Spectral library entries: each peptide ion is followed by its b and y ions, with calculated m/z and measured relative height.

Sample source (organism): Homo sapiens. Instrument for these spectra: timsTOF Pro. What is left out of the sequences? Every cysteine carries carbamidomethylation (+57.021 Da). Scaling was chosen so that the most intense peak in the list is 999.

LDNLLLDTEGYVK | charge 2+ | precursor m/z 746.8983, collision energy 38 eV
	229.118 (291) = b2
	343.161 (410) = b3
	409.245 (229) = y3
	456.245 (545) = b4
	466.266 (341) = y4
	569.329 (280) = b5
	595.309 (396) = y5
	682.413 (200) = b6
	696.356 (363) = y6
	811.383 (367) = y7
	924.467 (999) = y8
	1037.551 (298) = y9
	1084.552 (98) = b10
	1150.635 (200) = y10
	1264.678 (225) = y11

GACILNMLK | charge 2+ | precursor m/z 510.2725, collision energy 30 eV
	289.096 (599) = b3
	391.237 (450) = y3
	505.280 (543) = y4
	618.364 (999) = y5
	731.448 (780) = y6
	760.348 (400) = b7
	891.479 (437) = y7

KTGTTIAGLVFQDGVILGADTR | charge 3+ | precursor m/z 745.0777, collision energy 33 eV
	276.167 (133) = y2
	519.252 (833) = y5
	632.336 (999) = y6
	730.409 (539) = b8
	744.906 (586) = b15^2
	745.420 (433) = y7
	843.493 (226) = b9
	942.562 (859) = b10
	1016.537 (373) = y10
	1089.630 (300) = b11

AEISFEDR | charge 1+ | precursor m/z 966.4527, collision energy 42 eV
	290.146 (999) = y2
	566.257 (527) = y4
	677.314 (503) = b6
	766.373 (536) = y6
	792.341 (527) = b7

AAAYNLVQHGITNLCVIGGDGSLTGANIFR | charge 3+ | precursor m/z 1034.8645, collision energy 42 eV
	322.187 (298) = y2
	549.314 (493) = y4
	620.328 (649) = b12^2
	620.352 (668) = y5
	632.818 (571) = y13^2
	677.349 (655) = b13^2
	677.373 (668) = y6
	689.360 (642) = y14^2
	703.377 (811) = b7
	733.891 (460) = b14^2
	778.421 (551) = y7
	813.906 (558) = b15^2
	863.441 (921) = b16^2
	891.505 (610) = y8
	919.983 (636) = b17^2
	948.493 (694) = b18^2
	977.004 (934) = b19^2
	978.537 (513) = y9
	982.997 (454) = y19^2
	1034.518 (629) = b20^2
	1035.558 (298) = y10
	1106.544 (779) = b22^2
	1136.579 (117) = y22^2
	1138.600 (578) = b11
	1150.585 (441) = y11
	1207.607 (337) = y12
	1239.648 (739) = b12
	1264.628 (785) = y13
	1353.691 (383) = b13
	1377.712 (999) = y14
	1466.775 (324) = b14
	1476.781 (564) = y15
	1626.806 (65) = b15